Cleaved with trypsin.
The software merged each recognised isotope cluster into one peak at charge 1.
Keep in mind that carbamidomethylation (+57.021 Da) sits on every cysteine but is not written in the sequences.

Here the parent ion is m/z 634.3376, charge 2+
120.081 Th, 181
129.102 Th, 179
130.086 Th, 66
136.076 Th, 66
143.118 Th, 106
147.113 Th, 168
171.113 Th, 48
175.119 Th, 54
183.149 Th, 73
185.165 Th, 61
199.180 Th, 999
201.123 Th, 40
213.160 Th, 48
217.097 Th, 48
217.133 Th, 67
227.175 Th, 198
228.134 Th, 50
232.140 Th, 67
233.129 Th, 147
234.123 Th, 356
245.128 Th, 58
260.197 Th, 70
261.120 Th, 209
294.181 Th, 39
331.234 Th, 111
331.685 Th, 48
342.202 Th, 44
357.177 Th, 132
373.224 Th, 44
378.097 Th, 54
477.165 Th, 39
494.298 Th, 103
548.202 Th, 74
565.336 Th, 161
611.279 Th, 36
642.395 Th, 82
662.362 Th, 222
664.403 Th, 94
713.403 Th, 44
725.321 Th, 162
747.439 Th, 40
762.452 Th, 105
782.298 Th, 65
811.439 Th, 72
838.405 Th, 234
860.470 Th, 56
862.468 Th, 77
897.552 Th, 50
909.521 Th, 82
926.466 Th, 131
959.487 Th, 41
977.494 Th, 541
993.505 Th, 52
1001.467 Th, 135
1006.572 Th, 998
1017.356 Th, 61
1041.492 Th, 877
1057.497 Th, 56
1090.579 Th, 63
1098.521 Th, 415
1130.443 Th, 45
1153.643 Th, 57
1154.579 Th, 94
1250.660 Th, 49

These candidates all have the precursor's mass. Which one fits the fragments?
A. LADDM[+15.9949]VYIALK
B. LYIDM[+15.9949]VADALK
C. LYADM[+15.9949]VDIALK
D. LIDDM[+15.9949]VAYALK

D = LIDDM[+15.9949]VAYALK. b and y ions with a match: 4 for A, 4 for B, 4 for C and 12 for D.

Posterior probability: 0.90
Identified fragments:
199.180: a2
1041.492: y9
977.494: y9-CH4SO
227.175: b2
129.102: y1-H2O
147.113: y1
565.336: y5
926.466: y8
331.234: y3
494.298: y4
664.403: y6
1154.579: y10
862.468: y8-CH4SO
811.439: y7
260.197: y2
136.076: immonium Y
130.086: y1-NH3
1090.579: y10-CH4SO
378.097: internal DDM[+15.9949]
342.202: b3
747.439: y7-CH4SO
477.165: internal DDM[+15.9949]V